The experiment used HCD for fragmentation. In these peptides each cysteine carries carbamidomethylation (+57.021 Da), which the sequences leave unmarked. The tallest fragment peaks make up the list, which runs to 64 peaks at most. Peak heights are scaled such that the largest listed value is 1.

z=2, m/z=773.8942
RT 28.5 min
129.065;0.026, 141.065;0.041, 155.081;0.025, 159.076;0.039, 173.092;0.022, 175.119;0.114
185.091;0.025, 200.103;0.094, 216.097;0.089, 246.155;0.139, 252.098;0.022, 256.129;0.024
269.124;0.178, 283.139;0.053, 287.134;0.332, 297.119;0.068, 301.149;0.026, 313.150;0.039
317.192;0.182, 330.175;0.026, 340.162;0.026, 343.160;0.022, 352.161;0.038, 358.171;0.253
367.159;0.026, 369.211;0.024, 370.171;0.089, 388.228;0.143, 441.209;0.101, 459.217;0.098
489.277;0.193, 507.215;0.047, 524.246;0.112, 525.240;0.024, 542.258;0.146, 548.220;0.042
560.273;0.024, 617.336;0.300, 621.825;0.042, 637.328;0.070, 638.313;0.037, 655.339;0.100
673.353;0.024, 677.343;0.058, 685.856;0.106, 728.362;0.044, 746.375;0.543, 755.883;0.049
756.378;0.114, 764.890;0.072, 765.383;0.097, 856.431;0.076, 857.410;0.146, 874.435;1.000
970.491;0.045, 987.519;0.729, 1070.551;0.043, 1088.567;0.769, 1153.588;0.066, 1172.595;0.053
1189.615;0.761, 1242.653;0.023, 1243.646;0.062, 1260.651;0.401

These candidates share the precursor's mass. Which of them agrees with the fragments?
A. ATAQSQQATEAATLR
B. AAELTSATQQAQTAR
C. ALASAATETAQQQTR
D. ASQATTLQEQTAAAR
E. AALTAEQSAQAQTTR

Option D.

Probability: 0.99
Fragment matches:
175.12,y1
246.16,y2
317.19,y3
388.23,y4
489.28,y5
617.34,y6
746.38,y7
874.44,y8
987.52,y9
1088.57,y10
1189.62,y11
1260.65,y12
159.08,b2
287.13,b3
358.17,b4
459.22,b5
673.35,b7
728.36,y7-H2O
856.43,y8-H2O
857.41,y8-NH3
970.49,y9-NH3
1070.55,y10-H2O
1172.60,y11-NH3
621.83,y12-H2O^2+
685.86,y13-H2O^2+
141.07,b2-H2O
269.12,b3-H2O
340.16,b4-H2O
441.21,b5-H2O
542.26,b6-H2O
655.34,b7-H2O
330.18,a4
764.89,p-H2O^2+
765.38,p-NH3^2+
155.08,internal AT-H2O
173.09,internal AT
200.10,internal QA
216.10,internal SQ
283.14,internal QAT-H2O
301.15,internal QAT